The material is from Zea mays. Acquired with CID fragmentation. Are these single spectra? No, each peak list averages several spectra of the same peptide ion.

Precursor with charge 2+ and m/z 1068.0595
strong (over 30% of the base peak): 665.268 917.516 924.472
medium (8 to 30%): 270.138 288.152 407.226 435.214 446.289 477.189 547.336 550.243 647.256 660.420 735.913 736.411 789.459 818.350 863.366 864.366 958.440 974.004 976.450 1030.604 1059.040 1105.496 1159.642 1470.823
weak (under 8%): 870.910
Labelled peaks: 665.268 b6 | 917.516 y8 | 924.472 y16++ | 1030.604 y9 | 1159.642 y10 | 550.243 b5 | 1059.040 precursor-H2O++ | 736.411 y13++ isotope | 660.420 y6 | 547.336 y5 | 974.004 y17++ | 976.450 b9 | 647.256 b6-H2O | 446.289 y4 | 789.459 y7 | 1105.496 b10 | 270.138 b3-H2O | 477.189 int(VFDD) | 958.440 b9-H2O | 435.214 b4 | 735.913 y13++ | 288.152 b3 | 1470.823 y13 | 864.366 b8 isotope | 407.226 a4 | 863.366 b8
Sequence: TSVFDDPTLEIQELTSVIK, probability 99%
PTMs: none | Elemental formula: C95H155N21O34 | Calculated mass: 2134.1045 Da | Stretches of unproven order: T1-S2, P7-T8, S16-K19